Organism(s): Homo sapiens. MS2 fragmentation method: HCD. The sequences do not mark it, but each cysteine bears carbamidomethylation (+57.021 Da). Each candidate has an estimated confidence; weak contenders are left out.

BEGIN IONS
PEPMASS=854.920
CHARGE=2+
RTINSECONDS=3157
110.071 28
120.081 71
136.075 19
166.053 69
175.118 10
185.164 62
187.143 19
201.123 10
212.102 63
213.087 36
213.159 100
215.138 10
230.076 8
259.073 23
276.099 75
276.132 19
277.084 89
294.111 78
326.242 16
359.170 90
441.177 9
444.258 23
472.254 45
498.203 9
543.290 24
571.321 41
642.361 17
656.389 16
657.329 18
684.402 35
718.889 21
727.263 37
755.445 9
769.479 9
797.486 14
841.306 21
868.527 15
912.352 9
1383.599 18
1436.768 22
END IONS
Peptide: VILPNFLANGGDGFQM[+15.9949] - firm, 99%
Mods: oxidation on M16
Formula: C77H117N19O23S
Theoretical neutral mass: 1707.8290 Da
Matched intensity: 76%
Organism: Homo sapiens
Observed mass: 1707.825 Da
Assignments:
m/z 120.08: Imm-F
m/z 166.05: y(1)+
m/z 185.16: a(2)+
m/z 212.10: int PN
m/z 213.16: b(2)+
m/z 230.08: int GGD
m/z 276.10: y(2)-H2O+
m/z 276.13: int FQ
m/z 277.08: y(2)-NH3+
m/z 294.11: y(2)+
m/z 326.24: b(3)+
m/z 359.17: int PNF
m/z 441.18: y(3)+
m/z 472.25: int LPNF
m/z 498.20: y(4)+
m/z 543.29: int PNFLA
m/z 657.33: int PNFLAN
m/z 684.40: b(6)+
m/z 727.26: y(7)+
m/z 797.49: b(7)+
m/z 841.31: y(8)+
m/z 868.53: b(8)+
m/z 912.35: y(9)+
m/z 1383.60: y(13)+